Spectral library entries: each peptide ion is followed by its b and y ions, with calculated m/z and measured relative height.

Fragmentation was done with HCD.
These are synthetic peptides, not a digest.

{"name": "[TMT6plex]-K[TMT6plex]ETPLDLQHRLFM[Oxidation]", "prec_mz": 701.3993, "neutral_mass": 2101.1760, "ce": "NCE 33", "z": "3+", "m_z": [166.053, 294.218, 313.122, 358.739, 409.263, 457.789, 480.758, 514.331, 571.845, 587.428, 628.387, 643.340, 692.416, 716.471, 719.366, 760.945, 817.518, 838.996, 847.424, 960.508, 969.072, 1075.535, 1142.682, 1255.766, 1285.672], "rel_int": [20, 8, 5, 42, 56, 2, 3, 13, 100, 5, 17, 5, 26, 7, 9, 7, 6, 5, 4, 14, 4, 5, 4, 3, 6], "label": ["y(1)", "b(1)^2", "y(2)", "b(2)^2", "b(3)^2", "b(4)^2", "y(7)^2", "b(5)^2", "b(6)^2", "b(1)", "b(7)^2", "y(10)^2", "b(8)^2", "b(2)", "y(5)", "b(9)^2", "b(3)", "b(10)^2", "y(6)", "y(7)", "b(12)^2", "y(8)", "b(6)", "b(7)", "y(10)"]}

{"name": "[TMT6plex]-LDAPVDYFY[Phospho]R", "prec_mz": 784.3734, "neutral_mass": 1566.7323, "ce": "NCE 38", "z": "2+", "m_z": [175.119, 343.254, 418.149, 458.281, 529.318, 565.217, 626.371, 725.440, 728.280, 840.466, 843.307, 942.376, 1003.530, 1039.428, 1110.466, 1150.598, 1225.493, 1393.628], "rel_int": [40, 27, 8, 100, 39, 6, 4, 10, 87, 64, 9, 3, 14, 25, 40, 4, 13, 5], "label": ["y(1)", "b(1)", "y(2)", "b(2)", "b(3)", "y(3)", "b(4)", "b(5)", "y(4)", "b(6)", "y(5)", "y(6)", "b(7)", "y(7)", "y(8)", "b(8)", "y(9)", "b(9)"]}

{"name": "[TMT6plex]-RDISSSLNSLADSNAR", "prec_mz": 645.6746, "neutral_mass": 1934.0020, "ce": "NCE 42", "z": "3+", "m_z": [175.119, 193.639, 246.156, 251.153, 307.695, 351.211, 360.199, 386.271, 394.727, 438.243, 447.231, 494.785, 501.298, 551.806, 562.258, 595.322, 614.382, 633.295, 651.864, 687.383, 701.414, 744.896, 746.379, 788.446, 833.411, 875.478, 880.952, 947.454, 988.562, 1060.538, 1102.605, 1189.637], "rel_int": [33, 5, 9, 35, 3, 7, 5, 6, 13, 39, 100, 18, 9, 48, 29, 19, 2, 59, 3, 1, 2, 3, 16, 3, 19, 10, 1, 14, 4, 2, 3, 1], "label": ["y(1)", "b(1)^2", "y(2)", "b(2)^2", "b(3)^2", "b(4)^2", "y(3)", "b(1)", "b(5)^2", "b(6)^2", "y(4)", "b(7)^2", "b(2)", "b(8)^2", "y(5)", "b(9)^2", "b(3)", "y(6)", "b(10)^2", "b(11)^2", "b(4)", "b(12)^2", "y(7)", "b(5)", "y(8)", "b(6)", "b(15)^2", "y(9)", "b(7)", "y(10)", "b(8)", "b(9)"]}

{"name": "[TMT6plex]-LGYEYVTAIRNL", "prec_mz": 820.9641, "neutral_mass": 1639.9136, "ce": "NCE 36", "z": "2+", "m_z": [343.254, 400.276, 402.246, 515.330, 563.339, 586.367, 687.415, 692.382, 786.483, 855.445, 949.547, 954.513, 1055.561, 1078.589, 1126.598, 1239.682, 1241.652, 1298.674], "rel_int": [97, 58, 20, 13, 41, 19, 27, 100, 22, 81, 46, 43, 30, 30, 41, 14, 15, 71], "label": ["b(1)", "b(2)", "y(3)", "y(4)", "b(3)", "y(5)", "y(6)", "b(4)", "y(7)", "b(5)", "y(8)", "b(6)", "b(7)", "y(9)", "b(8)", "b(9)", "y(10)", "y(11)"]}

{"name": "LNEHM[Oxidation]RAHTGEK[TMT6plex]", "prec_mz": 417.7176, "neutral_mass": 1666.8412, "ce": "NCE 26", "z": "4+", "m_z": [228.134, 332.197, 376.276, 431.532, 437.898, 480.912, 503.238, 505.318, 514.296, 518.926, 562.340, 587.814, 656.343, 663.387], "rel_int": [5, 5, 21, 7, 16, 16, 6, 10, 3, 100, 17, 3, 3, 9], "label": ["b(2)", "y(4)^2", "y(1)", "b(11)^3", "y(9)^3", "y(10)^3", "b(8)^2", "y(2)", "y(7)^2", "y(11)^3", "y(3)", "y(8)^2", "y(9)^2", "y(4)"]}

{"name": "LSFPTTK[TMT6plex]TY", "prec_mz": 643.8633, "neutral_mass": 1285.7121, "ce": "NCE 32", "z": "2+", "m_z": [182.081, 201.123, 283.129, 470.271, 543.805, 553.326, 640.387, 741.434, 842.482, 939.535, 1086.603, 1173.635], "rel_int": [2, 8, 6, 46, 10, 1, 18, 36, 40, 100, 5, 3], "label": ["y(1)", "b(2)", "y(2)", "y(6)^2", "y(7)^2", "b(8)^2", "y(3)", "y(4)", "y(5)", "y(6)", "y(7)", "y(8)"]}

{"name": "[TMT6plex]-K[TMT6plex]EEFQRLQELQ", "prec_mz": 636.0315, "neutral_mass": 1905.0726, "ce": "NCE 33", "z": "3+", "m_z": [147.076, 260.160, 294.218, 358.739, 423.260, 496.794, 560.824, 630.346, 638.874, 695.416, 759.446, 823.967, 880.509, 914.505, 1061.574, 1190.616, 1319.659], "rel_int": [3, 1, 3, 5, 6, 2, 3, 100, 2, 1, 2, 8, 5, 1, 2, 1, 1], "label": ["y(1)", "y(2)", "b(1)^2", "b(2)^2", "b(3)^2", "b(4)^2", "b(5)^2", "y(5)", "b(6)^2", "b(7)^2", "b(8)^2", "b(9)^2", "b(10)^2", "y(7)", "y(8)", "y(9)", "y(10)"]}

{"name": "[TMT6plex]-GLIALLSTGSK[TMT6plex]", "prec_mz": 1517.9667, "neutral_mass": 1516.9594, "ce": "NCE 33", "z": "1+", "m_z": [287.192, 376.276, 400.276, 463.308, 513.360, 520.329, 584.397, 621.377, 697.481, 708.409, 810.565, 821.493, 897.597, 934.577, 998.645, 1005.614, 1055.666, 1118.698, 1142.698, 1231.782], "rel_int": [5, 30, 22, 16, 37, 37, 68, 32, 100, 51, 89, 39, 40, 31, 12, 35, 12, 14, 18, 7], "label": ["b(1)", "y(1)", "b(2)", "y(2)", "b(3)", "y(3)", "b(4)", "y(4)", "b(5)", "y(5)", "b(6)", "y(6)", "b(7)", "y(7)", "b(8)", "y(8)", "b(9)", "y(9)", "b(10)", "y(10)"]}

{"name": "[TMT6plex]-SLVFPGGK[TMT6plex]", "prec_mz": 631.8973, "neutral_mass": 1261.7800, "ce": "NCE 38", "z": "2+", "m_z": [294.189, 317.202, 367.724, 376.276, 430.286, 433.297, 490.319, 529.355, 587.371, 676.423, 734.440, 830.497, 833.508, 887.519, 946.592], "rel_int": [3, 28, 1, 6, 46, 6, 9, 64, 100, 37, 39, 1, 10, 1, 4], "label": ["y(4)^2", "b(1)", "y(5)^2", "y(1)", "b(2)", "y(2)", "y(3)", "b(3)", "y(4)", "b(4)", "y(5)", "b(6)", "y(6)", "b(7)", "y(7)"]}

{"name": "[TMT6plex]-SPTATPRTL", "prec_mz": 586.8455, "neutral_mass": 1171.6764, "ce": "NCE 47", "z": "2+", "m_z": [132.102, 233.150, 317.202, 389.251, 414.255, 470.774, 486.303, 515.303, 521.298, 586.340, 587.351, 658.388, 687.387, 759.436, 784.440, 856.489], "rel_int": [7, 14, 100, 3, 1, 7, 31, 40, 3, 66, 34, 9, 29, 8, 4, 20], "label": ["y(1)", "y(2)", "b(1)", "y(3)", "b(2)", "b(7)^2", "y(4)", "b(3)", "b(8)^2", "b(4)", "y(5)", "y(6)", "b(5)", "y(7)", "b(6)", "y(8)"]}

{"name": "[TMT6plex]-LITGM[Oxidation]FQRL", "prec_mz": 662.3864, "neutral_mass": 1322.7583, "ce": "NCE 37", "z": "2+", "m_z": [132.102, 288.203, 343.254, 416.262, 456.338, 557.386, 563.330, 596.839, 614.407, 761.443, 767.387, 868.435, 908.511, 981.519, 1036.570], "rel_int": [2, 6, 100, 4, 32, 13, 8, 6, 22, 10, 2, 4, 3, 4, 1], "label": ["y(1)", "y(2)", "b(1)", "y(3)", "b(2)", "b(3)", "y(4)", "b(8)^2", "b(4)", "b(5)", "y(6)", "y(7)", "b(6)", "y(8)", "b(7)"]}

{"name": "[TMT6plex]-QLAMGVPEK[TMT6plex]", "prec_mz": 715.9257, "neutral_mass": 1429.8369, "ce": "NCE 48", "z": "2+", "m_z": [358.229, 376.276, 445.254, 471.313, 505.318, 542.350, 602.371, 673.390, 701.440, 730.412, 758.461, 829.480], "rel_int": [100, 39, 5, 43, 6, 36, 33, 15, 1, 19, 1, 2], "label": ["b(1)", "y(1)", "y(6)^2", "b(2)", "y(2)", "b(3)", "y(3)", "b(4)", "y(4)", "b(5)", "y(5)", "b(6)"]}